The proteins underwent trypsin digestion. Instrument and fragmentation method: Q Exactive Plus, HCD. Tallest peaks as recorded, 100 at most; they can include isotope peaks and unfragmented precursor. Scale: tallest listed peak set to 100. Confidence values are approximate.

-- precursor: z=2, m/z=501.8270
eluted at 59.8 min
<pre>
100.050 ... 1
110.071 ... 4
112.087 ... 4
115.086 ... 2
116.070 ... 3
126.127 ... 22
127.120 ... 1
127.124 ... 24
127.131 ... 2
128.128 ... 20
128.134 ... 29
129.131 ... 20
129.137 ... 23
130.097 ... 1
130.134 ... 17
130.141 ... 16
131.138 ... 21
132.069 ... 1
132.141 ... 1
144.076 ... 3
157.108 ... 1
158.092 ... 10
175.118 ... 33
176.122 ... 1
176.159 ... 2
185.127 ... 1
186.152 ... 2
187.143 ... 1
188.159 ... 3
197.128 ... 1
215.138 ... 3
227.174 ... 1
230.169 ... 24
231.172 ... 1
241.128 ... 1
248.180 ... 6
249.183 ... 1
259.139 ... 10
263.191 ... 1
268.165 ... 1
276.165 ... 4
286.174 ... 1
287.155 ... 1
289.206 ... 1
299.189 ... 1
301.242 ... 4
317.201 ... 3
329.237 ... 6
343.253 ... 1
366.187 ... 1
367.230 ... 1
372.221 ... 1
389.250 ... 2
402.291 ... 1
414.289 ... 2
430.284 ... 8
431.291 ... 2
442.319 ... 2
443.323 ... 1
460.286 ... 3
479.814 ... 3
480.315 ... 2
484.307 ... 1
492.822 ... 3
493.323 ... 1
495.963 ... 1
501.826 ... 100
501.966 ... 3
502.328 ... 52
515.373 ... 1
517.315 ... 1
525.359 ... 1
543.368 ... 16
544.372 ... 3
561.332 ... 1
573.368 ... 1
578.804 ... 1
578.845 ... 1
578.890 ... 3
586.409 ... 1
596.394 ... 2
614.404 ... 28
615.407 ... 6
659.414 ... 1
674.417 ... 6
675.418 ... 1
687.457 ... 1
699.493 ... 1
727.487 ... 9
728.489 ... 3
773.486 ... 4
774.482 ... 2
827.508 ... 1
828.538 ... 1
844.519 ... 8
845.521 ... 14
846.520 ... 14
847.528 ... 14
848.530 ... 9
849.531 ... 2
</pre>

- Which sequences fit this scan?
  (+229.16)-VLTALTR
Conf.: 95%

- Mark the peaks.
  112.087: immonium R-NH3 | 126.127: reporter ion | 127.120: reporter ion | 127.124: reporter ion | 127.131: reporter ion | 128.128: reporter ion | 128.134: reporter ion | 129.131: reporter ion | 129.137: reporter ion | 130.134: reporter ion | 130.141: reporter ion | 131.138: reporter ion | 132.141: reporter ion+i | 157.108: y_1-H2O | 158.092: y_1-NH3 | 175.118: y_1 | 176.122: y_1+i | 185.127: int AL | 187.143: int LT-CO | 197.128: int LT-H2O | 215.138: int LT | 230.169: tag ion | 231.172: tag ion+i | 259.139: y_2-NH3 | 268.165: int LTA-H2O | 276.165: y_2 | 286.174: int LTA | 301.242: a_1 | 329.237: b_1 | 372.221: y_3-NH3 | 389.250: y_3 | 442.319: b_2 | 443.323: b_2+i | 460.286: y_4 | 492.822: parent-H2O²⁺ | 493.323: parent-H2O²⁺+i | 501.826: parent²⁺ | 502.328: parent²⁺+i | 515.373: a_3 | 525.359: b_3-H2O | 543.368: b_3 | 544.372: b_3+i | 561.332: y_5 | 586.409: a_4 | 596.394: b_4-H2O | 614.404: b_4 | 615.407: b_4+i | 674.417: y_6 | 675.418: y_6+i | 699.493: a_5 | 727.487: b_5 | 728.489: b_5+i | 828.538: b_6

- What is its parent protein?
  Maternal embryonic leucine zipper kinase (Melk, Q61846), residues 529 to 535.